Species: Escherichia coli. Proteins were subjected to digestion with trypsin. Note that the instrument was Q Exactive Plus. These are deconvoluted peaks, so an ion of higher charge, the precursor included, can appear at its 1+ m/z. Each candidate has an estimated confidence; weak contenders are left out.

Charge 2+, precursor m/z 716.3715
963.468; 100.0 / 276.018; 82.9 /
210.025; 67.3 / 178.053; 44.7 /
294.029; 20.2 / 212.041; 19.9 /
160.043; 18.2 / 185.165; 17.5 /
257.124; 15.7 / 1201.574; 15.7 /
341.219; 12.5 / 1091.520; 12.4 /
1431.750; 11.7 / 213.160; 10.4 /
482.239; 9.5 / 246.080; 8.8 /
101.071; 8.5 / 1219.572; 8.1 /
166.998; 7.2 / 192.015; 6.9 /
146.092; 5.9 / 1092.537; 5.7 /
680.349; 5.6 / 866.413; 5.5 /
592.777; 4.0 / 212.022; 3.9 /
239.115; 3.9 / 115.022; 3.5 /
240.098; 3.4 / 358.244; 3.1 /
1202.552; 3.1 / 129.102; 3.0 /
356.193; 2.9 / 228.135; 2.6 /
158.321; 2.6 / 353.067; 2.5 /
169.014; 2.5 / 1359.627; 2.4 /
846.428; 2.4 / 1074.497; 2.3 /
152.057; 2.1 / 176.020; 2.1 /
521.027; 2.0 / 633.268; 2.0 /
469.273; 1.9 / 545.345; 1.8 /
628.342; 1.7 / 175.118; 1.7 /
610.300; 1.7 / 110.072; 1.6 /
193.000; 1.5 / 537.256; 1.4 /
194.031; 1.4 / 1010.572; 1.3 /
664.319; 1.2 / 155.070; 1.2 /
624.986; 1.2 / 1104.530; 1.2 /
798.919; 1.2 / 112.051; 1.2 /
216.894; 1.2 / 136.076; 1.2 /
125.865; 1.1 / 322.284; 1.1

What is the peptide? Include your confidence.
IVQQPGETWFAR, 99%

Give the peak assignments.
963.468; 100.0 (y8) / 276.018; 82.9 (?) /
210.025; 67.3 (?) / 178.053; 44.7 (?) /
294.029; 20.2 (?) / 212.041; 19.9 (?) /
160.043; 18.2 (?) / 185.165; 17.5 (a2) /
257.124; 15.7 (?) / 1201.574; 15.7 (y10-H2O) /
341.219; 12.5 (b3) / 1091.520; 12.4 (y9) /
1431.750; 11.7 (?) / 213.160; 10.4 (b2) /
482.239; 9.5 (y8(2+)) / 246.080; 8.8 (?) /
101.071; 8.5 (imm(Q)) / 1219.572; 8.1 (y10) /
166.998; 7.2 (?) / 192.015; 6.9 (?) /
146.092; 5.9 (?) / 1092.537; 5.7 (?) /
680.349; 5.6 (y5) / 866.413; 5.5 (y7) /
592.777; 4.0 (?) / 212.022; 3.9 (?) /
239.115; 3.9 (?) / 115.022; 3.5 (?) /
240.098; 3.4 (?) / 358.244; 3.1 (?) /
1202.552; 3.1 (y10-NH3) / 129.102; 3.0 (?) /
356.193; 2.9 (internal VQQ) / 228.135; 2.6 (?) /
158.321; 2.6 (?) / 353.067; 2.5 (?) /
169.014; 2.5 (?) / 1359.627; 2.4 (?) /
846.428; 2.4 (?) / 1074.497; 2.3 (y9-NH3) /
152.057; 2.1 (?) / 176.020; 2.1 (?) /
521.027; 2.0 (?) / 633.268; 2.0 (?) /
469.273; 1.9 (b4) / 545.345; 1.8 (?) /
628.342; 1.7 (?) / 175.118; 1.7 (y1) /
610.300; 1.7 (y10(2+)) / 110.072; 1.6 (?) /
193.000; 1.5 (?) / 537.256; 1.4 (y9-H2O(2+)) /
194.031; 1.4 (?) / 1010.572; 1.3 (?) /
664.319; 1.2 (?) / 155.070; 1.2 (?) /
624.986; 1.2 (?) / 1104.530; 1.2 (?) /
798.919; 1.2 (?) / 112.051; 1.2 (?) /
216.894; 1.2 (?) / 136.076; 1.2 (?) /
125.865; 1.1 (?) / 322.284; 1.1 (?)

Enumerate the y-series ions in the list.
y1, y5, y7, y8, y9 and y10.

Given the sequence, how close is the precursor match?
The m/z should be 716.3726 in theory, so the error is -1.5 ppm.

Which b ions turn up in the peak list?
b2, b3 and b4.

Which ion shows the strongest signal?
The ion at m/z 963.468 is y8, corresponding to the last 8 residues (PGETWFAR), charge 1+.